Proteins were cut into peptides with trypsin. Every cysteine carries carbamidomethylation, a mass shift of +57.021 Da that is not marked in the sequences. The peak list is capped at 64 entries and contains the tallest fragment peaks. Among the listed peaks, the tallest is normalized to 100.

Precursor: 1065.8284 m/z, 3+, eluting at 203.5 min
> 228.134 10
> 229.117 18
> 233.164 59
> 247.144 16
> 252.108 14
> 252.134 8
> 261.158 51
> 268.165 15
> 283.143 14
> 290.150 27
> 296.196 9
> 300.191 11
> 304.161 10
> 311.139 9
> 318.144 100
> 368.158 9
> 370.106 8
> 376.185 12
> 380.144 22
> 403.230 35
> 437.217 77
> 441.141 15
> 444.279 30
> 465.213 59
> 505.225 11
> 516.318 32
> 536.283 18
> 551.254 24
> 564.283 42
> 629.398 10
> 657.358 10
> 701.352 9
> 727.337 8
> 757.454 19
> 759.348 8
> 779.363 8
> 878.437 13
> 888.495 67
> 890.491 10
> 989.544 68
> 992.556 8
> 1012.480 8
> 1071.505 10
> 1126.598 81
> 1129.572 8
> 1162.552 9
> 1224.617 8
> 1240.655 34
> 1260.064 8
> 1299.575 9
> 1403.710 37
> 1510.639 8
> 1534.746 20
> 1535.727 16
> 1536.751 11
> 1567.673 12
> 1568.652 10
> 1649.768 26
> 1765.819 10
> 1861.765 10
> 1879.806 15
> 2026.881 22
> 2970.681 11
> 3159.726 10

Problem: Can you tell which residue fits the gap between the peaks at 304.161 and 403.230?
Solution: The gap amounts to 99.069; the matching residue is valine (V) at residue mass 99.068.

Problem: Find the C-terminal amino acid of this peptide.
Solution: The residue is arginine (R).

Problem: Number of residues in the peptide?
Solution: The peptide is 26 residues long.

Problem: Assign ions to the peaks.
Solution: 304.161 -> y2; 403.230 -> y3; 516.318 -> y4; 629.398 -> y5; 757.454 -> y6; 888.495 -> y7; 989.544 -> y8; 1126.598 -> y9; 1240.655 -> y10; 1403.710 -> y11; 1534.746 -> y12; 1649.768 -> y13; 1879.806 -> y15; 2026.881 -> y16; 1260.064 -> y20++; 268.165 -> b3; 318.144 -> int PGY; 368.158 -> int GYF; 376.185 -> int DLF; 380.144 -> int YTD; 465.213 -> int PGYF; 564.283 -> int PGYFV

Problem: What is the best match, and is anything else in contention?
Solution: IPGYFVYTDLFDDDMYNHTMQLLVER
Conf.: confident
Could also be: nothing close